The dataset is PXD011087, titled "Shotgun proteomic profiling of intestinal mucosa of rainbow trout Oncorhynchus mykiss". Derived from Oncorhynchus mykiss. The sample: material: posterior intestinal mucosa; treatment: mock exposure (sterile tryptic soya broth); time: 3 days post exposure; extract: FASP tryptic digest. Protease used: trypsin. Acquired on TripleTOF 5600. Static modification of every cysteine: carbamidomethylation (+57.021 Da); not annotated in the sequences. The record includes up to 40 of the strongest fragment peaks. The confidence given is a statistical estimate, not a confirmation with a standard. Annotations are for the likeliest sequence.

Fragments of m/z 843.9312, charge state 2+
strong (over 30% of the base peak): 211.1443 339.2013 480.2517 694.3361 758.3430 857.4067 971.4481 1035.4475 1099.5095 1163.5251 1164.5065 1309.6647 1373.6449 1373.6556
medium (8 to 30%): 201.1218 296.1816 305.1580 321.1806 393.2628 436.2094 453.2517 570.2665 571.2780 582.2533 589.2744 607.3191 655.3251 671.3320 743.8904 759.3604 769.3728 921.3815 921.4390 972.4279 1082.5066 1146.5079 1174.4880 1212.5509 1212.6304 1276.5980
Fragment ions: [(570.27, "y4"), (758.34, "y6 +ST"), (1035.45, "y8 +NY"), (1163.53, "y9 +Q"), (582.25, "y9++"), (1276.60, "y10 +I"), (1373.66, "y11 +P"), (201.12, "b2 +IS"), (305.16, "y2-NH3"), (607.32, "y5-CH4SO"), (857.41, "y7-CH4SO"), (971.45, "y8-CH4SO"), (1099.51, "y9-CH4SO"), (1146.51, "y9-NH3"), (339.20, "internal-PIQ")]
Likeliest peptide: ISLPIQNYSTM(+15.99)TFR (prob. 99%)
Modified residues: oxidation on M11 | Calculated mass: 1685.8447 Da | Error: +1.9 ppm | Matched intensity: 47% | Neutral mass: 1685.848 Da | Order taken from the database: I1-S2, N7-Y8, S9-T10, M11-R14